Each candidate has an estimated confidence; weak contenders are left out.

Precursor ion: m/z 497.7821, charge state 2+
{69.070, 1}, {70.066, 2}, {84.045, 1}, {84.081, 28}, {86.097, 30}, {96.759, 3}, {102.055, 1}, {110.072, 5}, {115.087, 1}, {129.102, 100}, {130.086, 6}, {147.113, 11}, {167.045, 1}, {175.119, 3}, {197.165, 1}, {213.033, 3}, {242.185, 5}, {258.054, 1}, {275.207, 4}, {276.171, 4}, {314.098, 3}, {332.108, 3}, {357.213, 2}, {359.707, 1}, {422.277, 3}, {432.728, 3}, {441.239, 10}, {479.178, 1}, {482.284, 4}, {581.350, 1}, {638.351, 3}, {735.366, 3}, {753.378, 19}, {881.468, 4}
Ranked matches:
1. IKDSEFKK, confident
PTMs: none
Molecular formula: C45H75N11O14
Bonds covered: 6 of 7
From protein: Trehalase (TRIADDRAFT_64009, B3RZE8)
Neutral mass: 993.550 Da
Order not fixed by the main ion series: S4-E5
Peak assignments:
m/z 84.045: E-H2O immonium
m/z 84.081: K-NH3 immonium
m/z 86.097: L/I immonium
m/z 102.055: E immonium
m/z 129.102: y1-H2O
m/z 130.086: y1-NH3
m/z 147.113: y1
m/z 242.185: b2
m/z 275.207: y2
m/z 314.098: int DSE-H2O
m/z 332.108: int DSE
m/z 357.213: b3
m/z 422.277: y3
m/z 432.728: y7-NH3++
m/z 441.239: y7++
m/z 479.178: int DSEF
m/z 638.351: y5
m/z 735.366: y6-H2O
m/z 753.378: y6
m/z 881.468: y7

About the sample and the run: This sample is of Trichoplax sp. H2 origin. Sample conditions: material: whole animals. For digestion, trypsin was used. Precursors were fragmented using HCD; instrument: Q Exactive.